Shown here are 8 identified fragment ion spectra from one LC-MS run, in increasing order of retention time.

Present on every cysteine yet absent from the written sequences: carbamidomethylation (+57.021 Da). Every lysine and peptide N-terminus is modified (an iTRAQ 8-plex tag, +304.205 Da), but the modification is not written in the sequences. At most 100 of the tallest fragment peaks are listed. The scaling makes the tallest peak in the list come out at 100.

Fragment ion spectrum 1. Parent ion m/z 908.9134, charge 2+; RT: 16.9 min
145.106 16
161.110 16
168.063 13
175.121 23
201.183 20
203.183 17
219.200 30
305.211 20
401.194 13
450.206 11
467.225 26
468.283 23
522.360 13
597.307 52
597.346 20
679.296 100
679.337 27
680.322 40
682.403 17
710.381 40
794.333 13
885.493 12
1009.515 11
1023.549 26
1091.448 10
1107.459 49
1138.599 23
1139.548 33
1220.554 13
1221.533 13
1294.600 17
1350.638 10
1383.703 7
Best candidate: YELPTDDPDYER
Match probability: 99%
Elemental formula: C73[13C]7H117N18[15N]O29 | Intensity explained: 58% | Cleavages seen: 7 of 11 | Precursor neutral mass: 1815.812 Da | Order not shown by the fragments: P4-D6, P8-D9, Y10-E11
Peak assignments:
| m/z | ion |
|---|---|
| 175.12 | y1+ |
| 305.21 | intact tag |
| 450.21 | y3-NH3+ |
| 467.23 | y3+ |
| 468.28 | b1+ |
| 597.31 | b2+ |
| 679.30 | y5+ |
| 682.40 | a3+ |
| 710.38 | b3+ |
| 794.33 | y6+ |
| 1023.55 | b6+ |
| 1107.46 | y9+ |
| 1138.60 | b7+ |
| 1220.55 | y10+ |
| 1350.64 | b9+ |

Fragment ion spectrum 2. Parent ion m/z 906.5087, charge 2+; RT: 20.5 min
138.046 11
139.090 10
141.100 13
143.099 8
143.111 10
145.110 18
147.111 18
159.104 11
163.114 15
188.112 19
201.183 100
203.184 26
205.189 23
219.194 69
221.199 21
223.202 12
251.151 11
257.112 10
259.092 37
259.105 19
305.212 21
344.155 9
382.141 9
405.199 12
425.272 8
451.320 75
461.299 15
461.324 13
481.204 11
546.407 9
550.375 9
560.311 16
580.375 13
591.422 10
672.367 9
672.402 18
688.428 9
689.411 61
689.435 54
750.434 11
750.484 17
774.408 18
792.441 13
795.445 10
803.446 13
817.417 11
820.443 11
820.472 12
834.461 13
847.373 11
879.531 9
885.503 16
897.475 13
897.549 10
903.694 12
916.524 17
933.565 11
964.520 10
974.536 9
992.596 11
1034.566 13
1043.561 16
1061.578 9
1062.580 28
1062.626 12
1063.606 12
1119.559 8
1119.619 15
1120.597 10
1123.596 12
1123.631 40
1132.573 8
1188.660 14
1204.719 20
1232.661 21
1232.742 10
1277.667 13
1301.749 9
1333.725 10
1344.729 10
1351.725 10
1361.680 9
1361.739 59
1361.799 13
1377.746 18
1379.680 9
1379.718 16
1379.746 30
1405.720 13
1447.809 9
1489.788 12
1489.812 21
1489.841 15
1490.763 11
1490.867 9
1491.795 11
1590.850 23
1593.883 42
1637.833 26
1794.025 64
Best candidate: RIDMIEGLEK
Match probability: 99%
Elemental formula: C65[13C]14H138N20[15N]2O23S | Intensity explained: 30% | Cleavages seen: 8 of 9 | Precursor neutral mass: 1811.003 Da | Order not shown by the fragments: I2-D3
Peak assignments:
| m/z | ion |
|---|---|
| 305.21 | intact tag |
| 451.32 | y1+ |
| 461.32 | b1+ |
| 546.41 | a2+ |
| 560.31 | b7++ |
| 580.38 | y2+ |
| 672.37 | b9-H2O++ |
| 672.40 | b3-NH3+ |
| 689.44 | b3+ |
| 750.48 | y4+ |
| 803.45 | b4-NH3+ |
| 820.47 | b4+ |
| 879.53 | y5+ |
| 897.55 | parent-H2O++ |
| 916.52 | b5-NH3+ |
| 933.57 | b5+ |
| 992.60 | y6+ |
| 1062.58 | b6+ |
| 1119.62 | b7+ |
| 1123.63 | y7+ |
| 1204.72 | a8+ |
| 1232.66 | b8+ |
| 1333.73 | y9-H2O+ |
| 1344.73 | b9-NH3+ |
| 1351.73 | y9+ |
| 1361.74 | b9+ |

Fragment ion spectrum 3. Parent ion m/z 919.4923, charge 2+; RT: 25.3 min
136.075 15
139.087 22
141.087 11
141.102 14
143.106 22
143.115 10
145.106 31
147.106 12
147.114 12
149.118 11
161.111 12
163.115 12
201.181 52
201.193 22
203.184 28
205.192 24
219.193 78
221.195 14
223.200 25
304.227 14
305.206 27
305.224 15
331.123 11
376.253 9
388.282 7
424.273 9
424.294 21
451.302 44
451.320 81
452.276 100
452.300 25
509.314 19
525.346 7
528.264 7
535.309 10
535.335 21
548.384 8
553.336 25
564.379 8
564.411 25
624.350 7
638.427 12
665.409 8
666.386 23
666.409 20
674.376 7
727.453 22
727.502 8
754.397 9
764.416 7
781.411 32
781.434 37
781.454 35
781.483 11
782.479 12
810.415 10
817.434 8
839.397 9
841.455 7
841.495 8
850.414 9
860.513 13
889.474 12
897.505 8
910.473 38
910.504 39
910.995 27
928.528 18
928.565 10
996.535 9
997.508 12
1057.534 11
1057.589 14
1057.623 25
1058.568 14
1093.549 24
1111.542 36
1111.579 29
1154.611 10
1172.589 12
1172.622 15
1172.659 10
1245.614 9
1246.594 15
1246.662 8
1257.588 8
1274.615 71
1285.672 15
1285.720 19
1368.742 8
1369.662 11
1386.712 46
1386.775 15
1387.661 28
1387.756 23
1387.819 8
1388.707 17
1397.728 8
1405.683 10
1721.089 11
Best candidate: FTLDESNYIK
Match probability: 99%
Elemental formula: C70[13C]14H132N18[15N]2O25 | Intensity explained: 43% | Cleavages seen: 9 of 9 | Precursor neutral mass: 1836.970 Da | Order not shown by the fragments: none
Peak assignments:
| m/z | ion |
|---|---|
| 136.08 | Y immonium |
| 305.21 | intact tag |
| 331.12 | internal ESN |
| 424.29 | a1+ |
| 451.32 | y1+ |
| 452.28 | b1+ |
| 525.35 | a2+ |
| 535.31 | b2-H2O+ |
| 553.34 | b2+ |
| 564.41 | y2+ |
| 638.43 | a3+ |
| 666.41 | b3+ |
| 727.45 | y3+ |
| 781.43 | b4+ |
| 841.50 | y4+ |
| 910.47 | b5+ |
| 910.50 | parent-H2O++ |
| 911.00 | parent-NH3++ |
| 928.53 | y5+ |
| 997.51 | b6+ |
| 1057.59 | y6+ |
| 1093.55 | b7-H2O+ |
| 1111.54 | b7+ |
| 1154.61 | y7-H2O+ |
| 1172.62 | y7+ |
| 1257.59 | b8-NH3+ |
| 1274.62 | b8+ |
| 1285.67 | y8+ |
| 1368.74 | y9-H2O+ |
| 1369.66 | b9-H2O+ |
| 1386.71 | y9+ |
| 1387.66 | b9+ |

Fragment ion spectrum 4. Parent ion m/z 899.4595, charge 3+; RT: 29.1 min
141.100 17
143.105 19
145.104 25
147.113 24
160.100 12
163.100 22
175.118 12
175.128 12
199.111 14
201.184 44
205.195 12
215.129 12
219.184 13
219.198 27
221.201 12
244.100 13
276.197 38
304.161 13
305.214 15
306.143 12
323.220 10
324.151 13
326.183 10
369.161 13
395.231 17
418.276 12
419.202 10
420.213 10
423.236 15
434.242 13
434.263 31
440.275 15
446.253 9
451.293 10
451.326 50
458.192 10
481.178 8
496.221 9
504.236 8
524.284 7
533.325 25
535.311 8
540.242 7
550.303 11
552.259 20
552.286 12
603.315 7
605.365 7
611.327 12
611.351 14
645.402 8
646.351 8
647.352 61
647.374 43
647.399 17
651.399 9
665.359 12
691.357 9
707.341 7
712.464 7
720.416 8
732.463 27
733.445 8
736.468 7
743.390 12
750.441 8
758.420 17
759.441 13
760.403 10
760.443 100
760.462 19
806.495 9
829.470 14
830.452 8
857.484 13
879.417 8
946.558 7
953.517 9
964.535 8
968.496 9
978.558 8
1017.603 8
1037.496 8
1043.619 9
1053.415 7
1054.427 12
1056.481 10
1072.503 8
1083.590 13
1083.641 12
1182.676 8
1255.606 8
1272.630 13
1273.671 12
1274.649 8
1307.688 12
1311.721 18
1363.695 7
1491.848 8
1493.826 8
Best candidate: EVNLPPEVEIGSGNQAFCK
Match probability: 99%
Elemental formula: C104[13C]14H190N30[15N]2O37S | Intensity explained: 29% | Cleavages seen: 13 of 18 | Precursor neutral mass: 2695.357 Da | Order not shown by the fragments: P6-E7, G11-Q15
Peak assignments:
| m/z | ion |
|---|---|
| 305.21 | intact tag |
| 434.26 | b1+ |
| 451.33 | y1+ |
| 533.33 | b2+ |
| 611.35 | y2+ |
| 647.37 | b3+ |
| 665.36 | internal PPEVEI |
| 732.46 | a4+ |
| 758.42 | y3+ |
| 760.44 | b4+ |
| 829.47 | y4+ |
| 857.48 | b5+ |
| 1083.59 | b7+ |
| 1182.68 | b8+ |
| 1255.61 | y9-NH3+ |
| 1272.63 | y9+ |
| 1311.72 | b9+ |

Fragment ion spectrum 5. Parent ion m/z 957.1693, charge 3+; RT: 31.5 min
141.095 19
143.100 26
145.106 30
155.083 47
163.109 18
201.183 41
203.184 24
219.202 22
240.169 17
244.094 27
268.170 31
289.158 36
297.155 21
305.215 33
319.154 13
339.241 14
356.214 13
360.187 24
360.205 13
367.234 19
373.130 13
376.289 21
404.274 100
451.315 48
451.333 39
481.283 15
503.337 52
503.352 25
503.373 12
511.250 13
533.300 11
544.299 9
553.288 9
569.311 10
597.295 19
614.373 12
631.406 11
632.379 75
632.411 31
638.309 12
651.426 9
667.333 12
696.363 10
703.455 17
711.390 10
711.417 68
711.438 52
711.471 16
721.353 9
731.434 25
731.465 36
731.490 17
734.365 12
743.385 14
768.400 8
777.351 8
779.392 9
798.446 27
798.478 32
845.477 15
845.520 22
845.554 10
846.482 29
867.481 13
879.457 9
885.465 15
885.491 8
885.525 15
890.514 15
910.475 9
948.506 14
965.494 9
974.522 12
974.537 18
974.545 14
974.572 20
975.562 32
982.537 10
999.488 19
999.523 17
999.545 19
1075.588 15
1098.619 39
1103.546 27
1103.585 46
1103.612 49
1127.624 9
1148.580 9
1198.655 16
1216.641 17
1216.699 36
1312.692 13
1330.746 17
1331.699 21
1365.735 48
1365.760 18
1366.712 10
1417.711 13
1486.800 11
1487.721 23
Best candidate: VVEVNEELNSSPGLVNSSPYK
Match probability: 99%
Elemental formula: C112[13C]14H205N31[15N]2O42 | Intensity explained: 40% | Cleavages seen: 18 of 20 | Precursor neutral mass: 2868.486 Da | Order not shown by the fragments: P12-L14
Peak assignments:
| m/z | ion |
|---|---|
| 268.17 | internal PGL |
| 305.22 | intact tag |
| 356.21 | y3++ |
| 367.23 | internal PGLV |
| 373.13 | internal NEE |
| 376.29 | a1+ |
| 404.27 | b1+ |
| 451.32 | y1+ |
| 481.28 | internal PGLVN |
| 503.35 | b2+ |
| 614.37 | y2+ |
| 632.38 | b3+ |
| 711.44 | y3+ |
| 731.47 | b4+ |
| 798.48 | y4+ |
| 845.52 | b5+ |
| 867.48 | y5-H2O+ |
| 885.49 | y5+ |
| 948.51 | y15++ |
| 974.55 | b6+ |
| 982.54 | y6-NH3+ |
| 999.55 | y6+ |
| 1075.59 | a7+ |
| 1098.62 | y7+ |
| 1103.59 | b7+ |
| 1198.66 | b8-H2O+ |
| 1216.70 | b8+ |
| 1312.69 | b9-H2O+ |
| 1330.75 | b9+ |
| 1365.76 | y10+ |
| 1417.71 | b10+ |
| 1486.80 | b11-H2O+ |
| 1487.72 | b11-NH3+ |

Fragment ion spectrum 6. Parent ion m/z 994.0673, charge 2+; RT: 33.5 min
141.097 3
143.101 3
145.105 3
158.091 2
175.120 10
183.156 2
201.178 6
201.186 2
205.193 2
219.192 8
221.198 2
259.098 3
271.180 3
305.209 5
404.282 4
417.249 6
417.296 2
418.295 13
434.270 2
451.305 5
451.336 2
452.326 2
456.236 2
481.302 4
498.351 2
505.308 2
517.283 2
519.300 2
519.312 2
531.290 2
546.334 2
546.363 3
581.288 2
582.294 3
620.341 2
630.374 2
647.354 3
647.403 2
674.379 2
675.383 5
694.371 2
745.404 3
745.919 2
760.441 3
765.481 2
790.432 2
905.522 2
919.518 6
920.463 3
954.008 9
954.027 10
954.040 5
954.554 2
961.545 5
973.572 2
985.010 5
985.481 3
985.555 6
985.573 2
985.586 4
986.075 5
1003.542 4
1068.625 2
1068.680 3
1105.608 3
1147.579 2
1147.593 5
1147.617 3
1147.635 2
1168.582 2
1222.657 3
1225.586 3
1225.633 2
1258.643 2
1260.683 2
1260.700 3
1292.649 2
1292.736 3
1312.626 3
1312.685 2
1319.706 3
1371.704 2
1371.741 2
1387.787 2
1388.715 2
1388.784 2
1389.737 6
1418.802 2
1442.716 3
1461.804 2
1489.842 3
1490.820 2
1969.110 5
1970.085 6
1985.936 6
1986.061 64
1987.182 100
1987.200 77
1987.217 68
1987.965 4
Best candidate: ISREEVFGPVAPLLR
Match probability: 90%
Elemental formula: C84[13C]7H151N24[15N]O24 | Intensity explained: 28% | Cleavages seen: 7 of 14 | Precursor neutral mass: 1986.120 Da | Order not shown by the fragments: S2-E5, V6-G8, P12-L14
Peak assignments:
| m/z | ion |
|---|---|
| 158.09 | y1-NH3+ |
| 175.12 | y1+ |
| 271.18 | y2-NH3+ |
| 305.21 | intact tag |
| 418.30 | b1+ |
| 481.30 | y4-NH3+ |
| 498.35 | y4+ |
| 745.40 | b11++ |
| 745.92 | b11++ M+1 |
| 765.48 | y7+ |
| 919.52 | b5+ |
| 985.57 | parent-NH3++ |
| 986.08 | parent-NH3++ M+1 |
| 1068.68 | y10+ |
| 1147.64 | b7-H2O+ |
| 1222.66 | b8+ |
| 1319.71 | b9+ |
| 1418.80 | b10+ |
| 1489.84 | b11+ |
| 1987.18 | parent+ |

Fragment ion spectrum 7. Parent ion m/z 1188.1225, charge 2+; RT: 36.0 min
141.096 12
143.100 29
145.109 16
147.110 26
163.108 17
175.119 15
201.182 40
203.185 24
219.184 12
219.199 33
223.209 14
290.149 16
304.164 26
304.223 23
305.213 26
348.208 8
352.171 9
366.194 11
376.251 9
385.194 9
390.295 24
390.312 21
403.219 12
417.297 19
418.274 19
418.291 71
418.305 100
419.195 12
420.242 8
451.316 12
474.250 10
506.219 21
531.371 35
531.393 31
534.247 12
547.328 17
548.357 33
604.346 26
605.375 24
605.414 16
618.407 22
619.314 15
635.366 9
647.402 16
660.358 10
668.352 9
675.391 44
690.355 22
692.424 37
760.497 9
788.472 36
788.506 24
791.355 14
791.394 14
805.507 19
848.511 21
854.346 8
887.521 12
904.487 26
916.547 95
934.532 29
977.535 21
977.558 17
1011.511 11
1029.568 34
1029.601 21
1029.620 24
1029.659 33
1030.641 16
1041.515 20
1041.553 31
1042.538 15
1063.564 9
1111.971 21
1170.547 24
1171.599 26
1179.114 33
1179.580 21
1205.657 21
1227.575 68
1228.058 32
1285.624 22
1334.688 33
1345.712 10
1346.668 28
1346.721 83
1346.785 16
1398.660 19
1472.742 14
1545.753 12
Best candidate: ILSTEEIDEHLTAISERD
Match probability: 99%
Elemental formula: C94[13C]7H167N26[15N]O38 | Intensity explained: 25% | Cleavages seen: 15 of 17 | Precursor neutral mass: 2374.230 Da | Order not shown by the fragments: T4-E5, R17-D18
Peak assignments:
| m/z | ion |
|---|---|
| 290.15 | y2+ |
| 305.21 | intact tag |
| 390.30 | a1+ |
| 418.29 | b1+ |
| 419.20 | y3+ |
| 506.22 | y4+ |
| 531.37 | b2+ |
| 618.41 | b3+ |
| 619.31 | y5+ |
| 690.36 | y6+ |
| 791.39 | y7+ |
| 848.51 | b5+ |
| 904.49 | y8+ |
| 977.54 | b6+ |
| 1041.52 | y9+ |
| 1170.55 | y10+ |
| 1179.11 | parent-H2O++ |
| 1179.58 | parent-NH3++ |
| 1205.66 | b8+ |
| 1285.62 | y11+ |
| 1334.69 | b9+ |
| 1398.66 | y12+ |

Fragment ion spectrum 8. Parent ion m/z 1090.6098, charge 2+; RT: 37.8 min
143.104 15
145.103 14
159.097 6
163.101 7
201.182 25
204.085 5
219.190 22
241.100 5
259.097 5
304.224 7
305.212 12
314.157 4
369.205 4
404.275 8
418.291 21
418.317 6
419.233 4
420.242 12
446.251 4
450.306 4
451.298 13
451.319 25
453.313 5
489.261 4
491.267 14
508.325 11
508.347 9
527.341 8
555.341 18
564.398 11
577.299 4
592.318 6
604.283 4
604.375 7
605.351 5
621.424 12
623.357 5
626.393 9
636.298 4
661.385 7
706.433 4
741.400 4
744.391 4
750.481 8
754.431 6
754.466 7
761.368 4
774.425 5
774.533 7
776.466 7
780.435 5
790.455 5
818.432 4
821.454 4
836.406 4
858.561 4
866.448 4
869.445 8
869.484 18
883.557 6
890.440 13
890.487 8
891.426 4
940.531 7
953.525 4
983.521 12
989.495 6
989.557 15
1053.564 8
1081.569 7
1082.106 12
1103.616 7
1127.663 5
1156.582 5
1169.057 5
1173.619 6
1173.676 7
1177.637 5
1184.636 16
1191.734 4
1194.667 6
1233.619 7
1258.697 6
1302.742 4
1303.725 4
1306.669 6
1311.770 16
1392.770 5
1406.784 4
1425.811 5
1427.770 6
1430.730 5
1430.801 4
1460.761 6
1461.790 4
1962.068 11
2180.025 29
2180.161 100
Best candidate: DALGNDVLAEQWLK
Match probability: 99%
Elemental formula: C84[13C]14H158N24[15N]2O29 | Intensity explained: 21% | Cleavages seen: 10 of 13 | Precursor neutral mass: 2179.205 Da | Order not shown by the fragments: N5-D6, L8-A9, E10-Q11
Peak assignments:
| m/z | ion |
|---|---|
| 305.21 | intact tag |
| 420.24 | b1+ |
| 451.32 | y1+ |
| 491.27 | b2+ |
| 564.40 | y2+ |
| 604.38 | b3+ |
| 661.39 | b4+ |
| 750.48 | y3+ |
| 780.44 | y11-NH3++ |
| 890.44 | b6+ |
| 989.50 | b7+ |
| 989.56 | y5-H2O+ |
| 1081.57 | parent-H2O++ |
| 1082.11 | parent-NH3++ |
| 1156.58 | b9-NH3+ |
| 1173.62 | b9+ |
| 1173.68 | y7-H2O+ |
| 1191.73 | y7+ |
| 1430.73 | b11+ |

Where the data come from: The sample was sourced from Arachis hypogaea. Conditions of this sample: run type: fraction series; material: shell; extract: high-pH reversed-phase peptide fraction; itraq channels: mixed treatment conditions. Digestion enzyme: trypsin. Analysis was carried out on TripleTOF 5600.